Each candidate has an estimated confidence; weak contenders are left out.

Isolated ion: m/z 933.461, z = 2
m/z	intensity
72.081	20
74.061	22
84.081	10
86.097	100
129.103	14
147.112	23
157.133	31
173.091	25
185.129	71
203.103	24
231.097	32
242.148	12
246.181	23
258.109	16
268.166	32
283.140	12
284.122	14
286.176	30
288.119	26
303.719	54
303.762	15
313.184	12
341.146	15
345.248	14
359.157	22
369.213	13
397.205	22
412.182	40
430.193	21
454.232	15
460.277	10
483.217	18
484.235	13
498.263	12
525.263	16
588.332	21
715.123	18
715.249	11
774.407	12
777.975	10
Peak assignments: {"86.10": "imm L/I", "185.13": "b2", "268.17": "b3-H2O", "231.10": "int(TE)", "157.13": "a2", "286.18": "b3", "288.12": "int(TEG)", "173.09": "int(AT)", "203.10": "int(TE-CO)", "246.18": "y2", "147.11": "y1", "397.21": "b4-H2O", "359.16": "int(ATEG)", "74.06": "imm T", "588.33": "y6", "72.08": "imm V", "525.26": "b6-H2O", "258.11": "int(EGA)", "454.23": "b5-H2O", "345.25": "y3", "129.10": "y1-H2O", "774.41": "y8", "84.08": "imm K-NH3", "460.28": "y4"}
Putative peptide: IATEGAASDLYDAGADVVK
Confidence: highly likely, 90%
Other possibilities: none found
Chemical formula: C80H128N20O31
Calculated mass: 1864.9054 Da
Bond coverage: 8 of 18
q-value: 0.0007
Measured neutral mass: 1864.907 Da
Termini: one end was not made by the enzyme
Residues whose order the peaks leave open: I1-A2, E4-Y11, D12-A13, G14-A15

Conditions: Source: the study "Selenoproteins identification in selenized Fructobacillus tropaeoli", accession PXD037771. Biological source: Fructobacillus tropaeoli. Sample details: strain: CRL 2034; material: cell-free extract; medium: MRSf; time: 24 h growth; extract: size-exclusion chromatography selenium peak fraction, trypsin digest. Protease used: trypsin. These are HCD spectra acquired on Q Exactive HF.